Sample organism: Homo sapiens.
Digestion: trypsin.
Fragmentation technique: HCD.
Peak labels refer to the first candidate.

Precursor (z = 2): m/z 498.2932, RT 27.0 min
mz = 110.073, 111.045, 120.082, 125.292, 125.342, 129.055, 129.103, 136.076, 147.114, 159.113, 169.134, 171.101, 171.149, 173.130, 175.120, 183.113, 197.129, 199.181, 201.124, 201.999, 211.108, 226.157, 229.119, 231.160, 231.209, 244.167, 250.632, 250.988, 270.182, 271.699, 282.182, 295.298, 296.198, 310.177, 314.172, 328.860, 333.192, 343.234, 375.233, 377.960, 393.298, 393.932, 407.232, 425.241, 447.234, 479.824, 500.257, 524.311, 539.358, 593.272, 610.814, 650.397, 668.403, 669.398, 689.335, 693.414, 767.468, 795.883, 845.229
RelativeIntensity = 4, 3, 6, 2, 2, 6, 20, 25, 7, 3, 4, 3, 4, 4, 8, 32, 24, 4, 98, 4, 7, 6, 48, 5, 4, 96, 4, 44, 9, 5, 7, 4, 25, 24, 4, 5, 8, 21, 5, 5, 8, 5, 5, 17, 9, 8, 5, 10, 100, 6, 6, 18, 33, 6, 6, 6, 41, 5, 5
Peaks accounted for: 129.103 y1-H2O, 147.114 y1, 169.134 PV-CO internal, 197.129 PV internal, 201.124 a2, 211.108 b2-H2O, 226.157 y2-H2O, 229.119 b2, 244.167 y2, 270.182 y5++, 296.198 PVV internal, 310.177 b3-H2O, 343.234 y3, 375.233 y7-H2O++, 425.241 VVEP internal, 539.358 y5, 650.397 y6-H2O, 668.403 y6, 767.468 y7
First choice: EVVEPVVPK (prob. 0.99)
PTMs: none; Molecular formula: C46H78N10O14; Theoretical neutral mass: 994.5699 Da; Intensity explained: 67%; Cleavages seen: 6 of 8; Organism: Homo sapiens; Measured neutral mass: 994.572 Da; Stretches of unproven order: E1-V2, P5-V6